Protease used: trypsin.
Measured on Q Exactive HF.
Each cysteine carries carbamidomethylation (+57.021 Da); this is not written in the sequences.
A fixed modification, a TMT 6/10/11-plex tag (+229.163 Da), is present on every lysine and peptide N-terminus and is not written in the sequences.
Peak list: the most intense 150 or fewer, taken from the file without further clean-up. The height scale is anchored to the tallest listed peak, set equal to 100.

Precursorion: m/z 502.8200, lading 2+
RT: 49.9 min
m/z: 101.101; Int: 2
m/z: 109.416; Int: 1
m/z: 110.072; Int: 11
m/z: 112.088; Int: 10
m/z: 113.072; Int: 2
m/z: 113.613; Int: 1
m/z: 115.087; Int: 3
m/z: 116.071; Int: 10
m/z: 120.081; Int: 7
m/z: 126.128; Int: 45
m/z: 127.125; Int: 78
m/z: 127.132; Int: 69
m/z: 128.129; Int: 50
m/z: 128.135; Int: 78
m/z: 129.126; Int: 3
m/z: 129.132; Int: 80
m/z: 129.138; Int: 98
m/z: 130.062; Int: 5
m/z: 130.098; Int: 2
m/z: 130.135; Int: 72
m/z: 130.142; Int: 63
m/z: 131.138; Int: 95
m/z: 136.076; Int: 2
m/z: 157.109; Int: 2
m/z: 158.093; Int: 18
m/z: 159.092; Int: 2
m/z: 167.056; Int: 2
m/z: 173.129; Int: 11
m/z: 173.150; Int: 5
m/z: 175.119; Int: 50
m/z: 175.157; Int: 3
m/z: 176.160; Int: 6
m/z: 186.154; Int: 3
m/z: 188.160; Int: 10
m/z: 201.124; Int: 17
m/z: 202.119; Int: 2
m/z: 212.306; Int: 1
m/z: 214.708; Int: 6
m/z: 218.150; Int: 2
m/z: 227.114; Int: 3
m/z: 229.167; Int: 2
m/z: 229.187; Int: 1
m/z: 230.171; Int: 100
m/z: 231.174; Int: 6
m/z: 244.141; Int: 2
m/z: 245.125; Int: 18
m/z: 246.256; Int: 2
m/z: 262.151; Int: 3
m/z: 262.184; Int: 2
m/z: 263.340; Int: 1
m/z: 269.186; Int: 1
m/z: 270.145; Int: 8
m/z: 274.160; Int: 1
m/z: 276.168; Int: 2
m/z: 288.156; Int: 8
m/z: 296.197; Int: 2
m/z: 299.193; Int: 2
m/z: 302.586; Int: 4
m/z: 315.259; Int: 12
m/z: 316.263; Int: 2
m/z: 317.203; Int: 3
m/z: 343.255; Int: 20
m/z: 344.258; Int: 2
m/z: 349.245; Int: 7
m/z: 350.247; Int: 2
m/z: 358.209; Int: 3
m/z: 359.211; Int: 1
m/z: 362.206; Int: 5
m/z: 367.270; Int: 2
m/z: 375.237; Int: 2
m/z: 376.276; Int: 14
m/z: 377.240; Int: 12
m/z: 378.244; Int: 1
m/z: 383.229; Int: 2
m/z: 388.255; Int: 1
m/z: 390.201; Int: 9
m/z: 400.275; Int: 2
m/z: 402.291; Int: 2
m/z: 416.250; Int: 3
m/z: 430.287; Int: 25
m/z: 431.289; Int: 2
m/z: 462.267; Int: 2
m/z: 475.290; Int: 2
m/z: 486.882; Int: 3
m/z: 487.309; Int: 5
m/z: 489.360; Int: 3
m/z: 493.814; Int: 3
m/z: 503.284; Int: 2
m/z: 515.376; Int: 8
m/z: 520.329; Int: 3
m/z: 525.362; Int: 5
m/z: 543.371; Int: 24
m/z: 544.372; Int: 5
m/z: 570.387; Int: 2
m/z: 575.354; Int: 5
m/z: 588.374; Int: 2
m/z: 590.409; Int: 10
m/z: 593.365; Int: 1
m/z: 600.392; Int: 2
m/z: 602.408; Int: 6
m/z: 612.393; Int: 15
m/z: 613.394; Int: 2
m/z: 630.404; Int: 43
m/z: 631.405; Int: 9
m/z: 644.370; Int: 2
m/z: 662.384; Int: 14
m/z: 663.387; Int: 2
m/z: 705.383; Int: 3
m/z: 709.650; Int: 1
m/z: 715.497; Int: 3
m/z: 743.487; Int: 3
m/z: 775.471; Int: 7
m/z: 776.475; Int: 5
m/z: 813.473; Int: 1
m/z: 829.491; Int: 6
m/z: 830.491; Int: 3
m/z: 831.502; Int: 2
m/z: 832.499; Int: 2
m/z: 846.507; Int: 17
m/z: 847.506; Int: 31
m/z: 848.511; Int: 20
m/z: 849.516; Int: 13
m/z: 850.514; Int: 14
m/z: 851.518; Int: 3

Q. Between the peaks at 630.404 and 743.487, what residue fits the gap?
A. With a residue mass of 113.084, leucine or isoleucine (L/I) matches the gap of 113.083.

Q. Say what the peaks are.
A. 175.12 -> y1 | 262.15 -> y2 | 375.24 -> y3 | 462.27 -> y4 | 575.35 -> y5 | 662.38 -> y6 | 343.26 -> b1 | 430.29 -> b2 | 543.37 -> b3 | 630.40 -> b4 | 743.49 -> b5 | 157.11 -> y1-H2O | 158.09 -> y1-NH3 | 244.14 -> y2-H2O | 245.13 -> y2-NH3 | 358.21 -> y3-NH3 | 644.37 -> y6-H2O | 525.36 -> b3-H2O | 612.39 -> b4-H2O | 315.26 -> a1 | 402.29 -> a2 | 515.38 -> a3 | 602.41 -> a4 | 715.50 -> a5 | 493.81 -> p-H2O^2 | 270.15 -> SLS-H2O internal | 288.16 -> SLS internal | 112.09 -> imm(R-NH3) | 230.17 -> whole tag | 126.13 -> reporter ion | 127.13 -> reporter ion | 127.13 -> reporter ion | 128.13 -> reporter ion | 128.14 -> reporter ion | 129.13 -> reporter ion | 129.13 -> reporter ion | 129.14 -> reporter ion | 130.14 -> reporter ion | 130.14 -> reporter ion | 131.14 -> reporter ion | 231.17 -> whole tag M+1 | 316.26 -> a1 M+1 | 344.26 -> b1 M+1 | 359.21 -> y3-NH3 M+1 | 431.29 -> b2 M+1 | 544.37 -> b3 M+1 | 613.39 -> b4-H2O M+1 | 631.41 -> b4 M+1 | 663.39 -> y6 M+1

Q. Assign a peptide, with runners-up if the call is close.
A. LSLSLSR
Conf.: probable, 85%
Not ruled out: ISLSLSR (outside chance, 15%)
These differ only by I and L, which have the same mass.

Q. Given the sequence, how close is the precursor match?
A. By calculation the m/z is 502.8187, which means an error of +2.5 ppm.

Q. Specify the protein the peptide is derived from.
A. Large ribosomal subunit protein mL43 (Mrpl43, Q99N89), residues 29 to 35 (shared; other genes: 1).

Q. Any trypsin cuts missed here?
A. It has none.

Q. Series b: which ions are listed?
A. b1, b2, b3, b4 and b5.